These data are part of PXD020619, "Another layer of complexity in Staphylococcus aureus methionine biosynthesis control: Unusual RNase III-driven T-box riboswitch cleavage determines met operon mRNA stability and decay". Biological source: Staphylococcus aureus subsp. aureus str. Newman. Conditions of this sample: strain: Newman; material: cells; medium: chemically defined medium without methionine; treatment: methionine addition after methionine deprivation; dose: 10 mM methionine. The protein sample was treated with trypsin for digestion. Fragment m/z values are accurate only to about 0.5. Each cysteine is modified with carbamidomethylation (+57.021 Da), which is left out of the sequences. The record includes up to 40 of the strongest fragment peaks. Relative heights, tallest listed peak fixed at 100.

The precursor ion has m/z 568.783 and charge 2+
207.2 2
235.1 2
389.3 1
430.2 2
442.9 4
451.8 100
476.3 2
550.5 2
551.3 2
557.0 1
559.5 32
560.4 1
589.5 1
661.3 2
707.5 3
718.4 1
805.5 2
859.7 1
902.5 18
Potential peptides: {"AYPSELSGGQK": 0.99}
Mods: none
Molecular formula: C49H77N13O18
Bond coverage: 2 of 10
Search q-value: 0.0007
Source protein: Methionine import ATP-binding protein MetN 2 (metN2, Q99VG8)
Protein positions: 136-146
Species: Staphylococcus aureus
Assigned peaks:
207.2 2 "a2"
235.1 2 "?"
389.3 1 "y4"
430.2 2 "?"
442.9 4 "y9-H2O 2+"
451.8 100 "y9 2+"
476.3 2 "?"
550.5 2 "?"
551.3 2 "?"
557.0 1 "?"
559.5 32 "p-H2O 2+"
560.4 1 "?"
589.5 1 "?"
661.3 2 "?"
707.5 3 "?"
718.4 1 "?"
805.5 2 "?"
859.7 1 "?"
902.5 18 "y9"